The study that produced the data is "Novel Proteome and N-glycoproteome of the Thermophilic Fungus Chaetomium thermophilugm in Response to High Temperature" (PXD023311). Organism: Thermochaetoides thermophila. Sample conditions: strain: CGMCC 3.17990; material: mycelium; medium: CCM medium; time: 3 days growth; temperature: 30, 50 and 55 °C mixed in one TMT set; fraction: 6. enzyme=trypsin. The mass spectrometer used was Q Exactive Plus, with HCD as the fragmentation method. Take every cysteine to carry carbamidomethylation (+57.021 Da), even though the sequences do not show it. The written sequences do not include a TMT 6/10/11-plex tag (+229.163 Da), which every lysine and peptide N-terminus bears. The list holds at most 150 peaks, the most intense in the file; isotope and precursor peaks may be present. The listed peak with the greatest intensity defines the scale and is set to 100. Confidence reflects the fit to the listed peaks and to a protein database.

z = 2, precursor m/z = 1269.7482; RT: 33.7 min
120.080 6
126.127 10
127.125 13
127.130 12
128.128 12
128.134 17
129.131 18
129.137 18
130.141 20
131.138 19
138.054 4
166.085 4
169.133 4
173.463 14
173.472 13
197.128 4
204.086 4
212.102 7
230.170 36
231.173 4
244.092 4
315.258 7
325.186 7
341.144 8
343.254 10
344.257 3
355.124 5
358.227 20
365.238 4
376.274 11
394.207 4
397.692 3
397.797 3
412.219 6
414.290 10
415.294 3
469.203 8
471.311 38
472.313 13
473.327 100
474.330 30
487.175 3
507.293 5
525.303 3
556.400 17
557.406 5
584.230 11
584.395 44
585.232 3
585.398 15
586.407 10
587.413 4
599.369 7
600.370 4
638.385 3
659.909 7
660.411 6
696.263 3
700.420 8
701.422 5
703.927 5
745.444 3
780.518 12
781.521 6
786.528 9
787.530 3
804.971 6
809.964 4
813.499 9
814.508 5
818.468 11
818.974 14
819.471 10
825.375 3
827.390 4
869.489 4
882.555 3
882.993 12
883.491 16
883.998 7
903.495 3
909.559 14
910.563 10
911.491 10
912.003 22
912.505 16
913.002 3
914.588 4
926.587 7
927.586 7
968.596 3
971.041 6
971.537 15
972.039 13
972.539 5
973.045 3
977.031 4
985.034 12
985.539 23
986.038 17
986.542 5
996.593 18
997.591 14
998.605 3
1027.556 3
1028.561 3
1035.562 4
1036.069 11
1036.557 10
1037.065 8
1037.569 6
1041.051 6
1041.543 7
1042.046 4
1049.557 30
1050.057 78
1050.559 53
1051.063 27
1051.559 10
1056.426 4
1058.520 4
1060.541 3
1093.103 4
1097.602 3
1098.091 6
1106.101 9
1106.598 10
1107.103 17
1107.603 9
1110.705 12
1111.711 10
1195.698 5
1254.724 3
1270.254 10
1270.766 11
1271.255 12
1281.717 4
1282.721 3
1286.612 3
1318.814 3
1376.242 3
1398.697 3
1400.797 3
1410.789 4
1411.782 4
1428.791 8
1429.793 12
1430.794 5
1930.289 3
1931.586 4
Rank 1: IAGLPVESPTSFPVQSLIPK
Match confidence: confident
PTMs: only the fixed ones; Molecular formula: C113[13C]8H198N24[15N]2O32; Explained intensity: 44%; Backbone bonds with an ion: 13 of 19; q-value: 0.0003; Protein match: Homoserine dehydrogenase (CTHT_0043810, G0S8X8); Organism: Chaetomium thermophilum; Stretches of unproven order: P5-V6, P9-S11, P13-V14, S16-I18
Ions assigned: 120.08 = immonium F; 126.13 = tag reporter; 127.13 = tag reporter; 127.13 = tag reporter; 128.13 = tag reporter; 128.13 = tag reporter; 129.13 = tag reporter; 129.14 = tag reporter; 130.14 = tag reporter; 131.14 = tag reporter; 230.17 = cleaved tag; 231.17 = cleaved tag iso1; 315.26 = a(1); 325.19 = internal PVQ; 343.25 = b(1); 344.26 = b(1) iso1; 376.27 = y(1); 412.22 = internal PVQS; 414.29 = b(2); 415.29 = b(2) iso1; 471.31 = b(3); 472.31 = b(3) iso1; 473.33 = y(2); 474.33 = y(2) iso1; 525.30 = internal PVQSL; 556.40 = a(4); 557.41 = a(4) iso1; 584.40 = b(4); 585.40 = b(4) iso1; 638.39 = internal PVQSLI; 780.52 = b(6); 781.52 = b(6) iso1; 786.53 = y(5); 787.53 = y(5) iso1; 909.56 = b(7); 910.56 = b(7) iso1; 914.59 = y(6); 968.60 = a(8); 996.59 = b(8); 997.59 = b(8) iso1; 1110.71 = y(8); 1111.71 = y(8) iso1; 1281.72 = b(11); 1282.72 = b(11) iso1; 1400.80 = a(12); 1410.79 = b(12)-H2O; 1411.78 = b(12)-H2O iso1; 1428.79 = b(12); 1429.79 = b(12) iso1; 1430.79 = b(12) iso2